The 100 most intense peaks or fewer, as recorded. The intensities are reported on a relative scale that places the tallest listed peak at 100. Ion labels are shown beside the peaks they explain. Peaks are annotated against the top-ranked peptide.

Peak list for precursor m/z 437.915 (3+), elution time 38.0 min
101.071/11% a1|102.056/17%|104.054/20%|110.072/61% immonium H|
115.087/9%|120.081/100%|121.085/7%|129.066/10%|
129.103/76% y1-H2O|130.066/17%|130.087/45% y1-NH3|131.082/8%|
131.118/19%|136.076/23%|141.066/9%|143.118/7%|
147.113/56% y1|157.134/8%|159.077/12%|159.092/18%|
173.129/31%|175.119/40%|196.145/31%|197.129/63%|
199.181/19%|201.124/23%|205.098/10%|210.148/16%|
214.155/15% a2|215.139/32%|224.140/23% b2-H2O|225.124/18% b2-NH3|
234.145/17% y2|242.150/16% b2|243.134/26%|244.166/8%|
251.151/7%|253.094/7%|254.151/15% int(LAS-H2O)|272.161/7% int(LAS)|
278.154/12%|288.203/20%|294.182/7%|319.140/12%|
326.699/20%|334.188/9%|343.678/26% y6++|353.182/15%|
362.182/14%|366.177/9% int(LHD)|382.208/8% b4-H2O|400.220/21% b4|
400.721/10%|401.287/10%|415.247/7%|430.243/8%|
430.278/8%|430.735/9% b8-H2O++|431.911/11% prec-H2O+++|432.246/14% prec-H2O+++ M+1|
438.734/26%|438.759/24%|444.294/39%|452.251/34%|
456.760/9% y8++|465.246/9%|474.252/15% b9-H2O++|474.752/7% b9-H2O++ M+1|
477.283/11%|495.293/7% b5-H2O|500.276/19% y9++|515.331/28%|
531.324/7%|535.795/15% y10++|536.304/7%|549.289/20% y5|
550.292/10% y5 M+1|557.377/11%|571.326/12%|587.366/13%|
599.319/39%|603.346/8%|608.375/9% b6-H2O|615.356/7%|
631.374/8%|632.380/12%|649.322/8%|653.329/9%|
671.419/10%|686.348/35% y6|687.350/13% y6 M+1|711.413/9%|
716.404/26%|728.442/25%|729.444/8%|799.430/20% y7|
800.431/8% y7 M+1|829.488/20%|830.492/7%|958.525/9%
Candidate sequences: {"QLASILHDSLSK": "very high"}
Modified residues: none | Chemical formula: C57H98N16O19 | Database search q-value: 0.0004 | From protein: Pericentriolar material 1 protein-like isoform X1 (LOC116292407, A0A6P8HI87) | Position in protein: 1871-1882 | Neutral mass: 1310.723 Da | Order not fixed by the main ion series: Q1-L2, D8-L10

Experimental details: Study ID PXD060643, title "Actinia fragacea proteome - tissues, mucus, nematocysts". The sample comes from Actinia fragacea. The sample: extract: SDT buffer protein extract, trypsin digest. The proteins were cleaved with trypsin. Note that the data were acquired on Q Exactive HF with HCD fragmentation.